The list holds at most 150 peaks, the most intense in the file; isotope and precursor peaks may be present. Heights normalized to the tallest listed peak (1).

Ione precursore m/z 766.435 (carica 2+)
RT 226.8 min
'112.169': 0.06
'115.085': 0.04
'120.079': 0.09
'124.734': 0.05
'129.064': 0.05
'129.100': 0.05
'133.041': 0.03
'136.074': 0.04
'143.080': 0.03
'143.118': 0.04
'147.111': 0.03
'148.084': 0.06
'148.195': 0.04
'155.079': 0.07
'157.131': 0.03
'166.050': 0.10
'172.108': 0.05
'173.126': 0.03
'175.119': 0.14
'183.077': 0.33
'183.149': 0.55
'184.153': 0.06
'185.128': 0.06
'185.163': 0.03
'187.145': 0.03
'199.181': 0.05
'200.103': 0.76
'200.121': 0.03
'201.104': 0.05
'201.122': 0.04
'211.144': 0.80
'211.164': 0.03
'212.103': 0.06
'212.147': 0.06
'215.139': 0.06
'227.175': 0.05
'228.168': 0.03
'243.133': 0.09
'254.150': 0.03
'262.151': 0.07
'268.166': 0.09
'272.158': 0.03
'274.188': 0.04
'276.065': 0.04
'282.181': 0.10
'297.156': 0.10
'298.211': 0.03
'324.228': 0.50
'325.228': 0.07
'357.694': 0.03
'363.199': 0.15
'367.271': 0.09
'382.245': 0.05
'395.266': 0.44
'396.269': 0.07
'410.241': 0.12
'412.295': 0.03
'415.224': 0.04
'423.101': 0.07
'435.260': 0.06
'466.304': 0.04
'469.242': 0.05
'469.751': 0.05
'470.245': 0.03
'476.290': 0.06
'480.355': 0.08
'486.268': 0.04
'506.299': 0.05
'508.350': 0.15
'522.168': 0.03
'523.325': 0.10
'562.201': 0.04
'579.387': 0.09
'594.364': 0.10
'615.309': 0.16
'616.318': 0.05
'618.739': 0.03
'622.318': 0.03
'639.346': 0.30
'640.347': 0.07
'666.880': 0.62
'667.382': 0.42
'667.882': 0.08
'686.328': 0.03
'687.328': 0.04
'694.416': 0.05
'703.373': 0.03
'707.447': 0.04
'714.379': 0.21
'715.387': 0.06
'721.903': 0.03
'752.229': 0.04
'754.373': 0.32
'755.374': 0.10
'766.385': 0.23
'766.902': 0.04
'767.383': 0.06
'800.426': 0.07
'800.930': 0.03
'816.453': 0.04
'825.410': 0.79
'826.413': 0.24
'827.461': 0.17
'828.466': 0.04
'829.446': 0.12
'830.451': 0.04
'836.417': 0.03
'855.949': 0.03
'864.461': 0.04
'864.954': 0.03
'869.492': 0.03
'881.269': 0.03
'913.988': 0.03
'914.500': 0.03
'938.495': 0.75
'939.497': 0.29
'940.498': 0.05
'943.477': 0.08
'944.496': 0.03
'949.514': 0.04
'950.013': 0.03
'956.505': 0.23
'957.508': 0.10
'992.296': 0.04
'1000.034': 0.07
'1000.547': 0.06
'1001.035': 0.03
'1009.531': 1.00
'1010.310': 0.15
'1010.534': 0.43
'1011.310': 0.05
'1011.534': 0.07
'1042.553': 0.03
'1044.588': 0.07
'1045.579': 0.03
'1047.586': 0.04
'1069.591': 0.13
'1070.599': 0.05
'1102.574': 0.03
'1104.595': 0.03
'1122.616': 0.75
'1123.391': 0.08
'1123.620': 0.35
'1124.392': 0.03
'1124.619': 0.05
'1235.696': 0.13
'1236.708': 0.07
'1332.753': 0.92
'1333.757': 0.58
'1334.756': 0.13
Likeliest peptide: AQPLLALADYITSR - 90%
PTMs: none; Calculated mass: 1530.8406 Da; Share of listed intensity explained: 72%; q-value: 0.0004; Observed mass: 1530.855 Da; Residues whose order the peaks leave open: A1-Q2, Y10-I11
Peak assignments: {"1009.531": "y9", "1332.753": "y12", "211.144": "internal-PL", "825.410": "y7", "200.103": "b2", "1122.616": "y10", "938.495": "y8", "666.880": "y12^2", "1333.757": "y12+i", "183.149": "internal-PL-28", "324.228": "internal-PLL", "395.266": "internal-PLLA", "1010.534": "y9+i", "667.382": "y12^2+i", "1123.620": "y10+i", "183.077": "b2-17", "754.373": "y6", "639.346": "y5", "939.497": "y8+i", "826.413": "y7+i", "363.199": "y3", "508.350": "internal-PLLAL", "175.119": "y1", "1334.756": "y12+2i", "1235.696": "y11", "410.241": "b4", "523.325": "b5", "297.156": "b3", "594.364": "b6", "755.374": "y6+i", "579.387": "internal-PLLALA", "667.882": "y12^2+2i", "396.269": "internal-PLLA+i", "640.347": "y5+i", "1236.708": "y11+i", "1011.534": "y9+2i", "262.151": "y2", "215.139": "internal-IT", "185.128": "internal-LA", "212.147": "internal-PL+i", "184.153": "internal-PL-28+i", "172.108": "a2", "1124.619": "y10+2i", "227.175": "internal-LL", "469.751": "y8^2", "199.181": "internal-LL-28", "382.245": "a4", "506.299": "b5-17", "940.498": "y8+2i", "707.447": "b7", "136.074": "imm Y", "187.145": "internal-IT-28", "1104.595": "y10-18", "721.903": "y13-18^2", "298.211": "internal-LLA", "622.318": "y5-17"}

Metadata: Recorded for this sample: organism: Synechococcus; treatment: cyanophage infection. Enzyme: trypsin. Run on Q Exactive, fragmented with HCD.